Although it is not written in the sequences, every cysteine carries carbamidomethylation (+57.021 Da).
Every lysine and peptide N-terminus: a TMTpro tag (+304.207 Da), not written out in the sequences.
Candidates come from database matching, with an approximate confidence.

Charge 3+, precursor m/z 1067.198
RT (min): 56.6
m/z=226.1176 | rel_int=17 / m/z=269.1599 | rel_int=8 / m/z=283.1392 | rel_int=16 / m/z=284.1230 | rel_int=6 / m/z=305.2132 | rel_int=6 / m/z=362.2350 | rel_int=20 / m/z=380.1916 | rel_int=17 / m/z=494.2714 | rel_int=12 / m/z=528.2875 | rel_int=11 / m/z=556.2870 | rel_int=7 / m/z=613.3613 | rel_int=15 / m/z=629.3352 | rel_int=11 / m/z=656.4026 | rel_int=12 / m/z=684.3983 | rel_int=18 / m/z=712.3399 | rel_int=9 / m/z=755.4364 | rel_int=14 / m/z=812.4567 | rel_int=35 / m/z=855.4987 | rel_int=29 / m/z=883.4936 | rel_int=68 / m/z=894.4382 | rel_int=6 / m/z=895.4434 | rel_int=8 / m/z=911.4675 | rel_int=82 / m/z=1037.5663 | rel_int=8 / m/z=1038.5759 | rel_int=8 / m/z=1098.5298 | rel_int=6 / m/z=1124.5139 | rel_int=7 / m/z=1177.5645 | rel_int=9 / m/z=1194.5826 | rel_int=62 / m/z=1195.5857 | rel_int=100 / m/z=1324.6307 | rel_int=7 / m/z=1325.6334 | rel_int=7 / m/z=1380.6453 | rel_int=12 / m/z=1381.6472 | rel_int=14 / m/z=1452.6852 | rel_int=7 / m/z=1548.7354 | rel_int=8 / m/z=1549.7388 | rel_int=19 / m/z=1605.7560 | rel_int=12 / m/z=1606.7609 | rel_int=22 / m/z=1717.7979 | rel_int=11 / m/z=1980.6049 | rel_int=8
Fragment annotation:
ion	m/z
y(6)	528.29
y(7) +T	629.34
y(10) +PGQ	911.47
y(13) +PGE	1194.58
y(15) +GE	1380.65
y(17) +PA	1548.74
y(18) +G	1605.76
b(1) +G	362.24
b(4) +PPG	613.36
b(5) +A	684.40
b(6) +A	755.44
b(7) +G	812.46
b(8) +A	883.49
b(10) +PG	1037.57
y(10)-17	894.44
y(13)-17	1177.56
a(5)	656.40
a(8)	855.50
int(PQ)	226.12
int(GPQ)	283.14
int(GEP)	284.12
int(PGPQ)	380.19
whole tag	305.21
b(10) iso1	1038.58
y(15) iso1	1381.65
y(18) iso1	1606.76
Proposed peptides: {"GPPGAAGAPGPQGFQGPAGEPGEPGQTGPAGAR": "90%"}
Calculated mass: 3198.5767 Da
Explained intensity: 71%
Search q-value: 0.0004
Organism: Homo sapiens
Order taken from the database: P2-G4, P9-G10, P11-Q15, P17-A18, G19-E20, P21-E23, P24-Q26, G28-R33

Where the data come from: The material is from Homo sapiens. Sample conditions: strain: IMR-90; material: lung fibroblast culture supernatant (secretome); method: TMT multiplexed, Orbitrap Fusion Lumos; extract: tryptic peptides. The proteins were cleaved with trypsin.